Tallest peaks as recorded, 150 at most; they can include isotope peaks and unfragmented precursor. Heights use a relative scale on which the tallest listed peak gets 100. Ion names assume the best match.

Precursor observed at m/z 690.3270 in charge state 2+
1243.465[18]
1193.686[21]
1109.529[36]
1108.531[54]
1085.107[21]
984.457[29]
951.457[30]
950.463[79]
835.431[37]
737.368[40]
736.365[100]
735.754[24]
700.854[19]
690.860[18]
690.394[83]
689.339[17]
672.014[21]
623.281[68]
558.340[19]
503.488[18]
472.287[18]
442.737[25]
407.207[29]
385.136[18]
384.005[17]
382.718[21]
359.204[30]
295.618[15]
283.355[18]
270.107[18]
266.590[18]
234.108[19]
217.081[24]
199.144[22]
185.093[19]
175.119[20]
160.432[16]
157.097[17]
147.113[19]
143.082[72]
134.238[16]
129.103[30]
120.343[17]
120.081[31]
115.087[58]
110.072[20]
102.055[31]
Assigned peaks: 175.119: y1 +R; 407.207: y3 +TM; 623.281: y5 +SE; 736.365: y6 +I; 835.431: y7 +V; 950.463: y8 +D; 1108.531: y10 +SA; 143.082: b2 +AA; 115.087: a2; 217.081: int(ES); 102.055: immonium E; 737.368: y6 isotope; 1109.529: y10 isotope
Top hit: AAESADVISETMR
How sure: 99%
Mods: none | Formula: C55H94N16O23S | Precursor mass error: -0.3 ppm | Share of listed intensity explained: 46% | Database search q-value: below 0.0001 | From protein: DCC-interacting protein 13-alpha (appl1, A0A8C4DD43) | Residues: 518-530 | Taxon: Dicentrarchus labrax | Residues the ladder does not order: S4-A5, S9-E10, T11-M12

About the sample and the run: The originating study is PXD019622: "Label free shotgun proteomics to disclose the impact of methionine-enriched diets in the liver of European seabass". The sample was prepared from Dicentrarchus labrax. The digest was prepared with trypsin. The mass spectrometer was Q Exactive.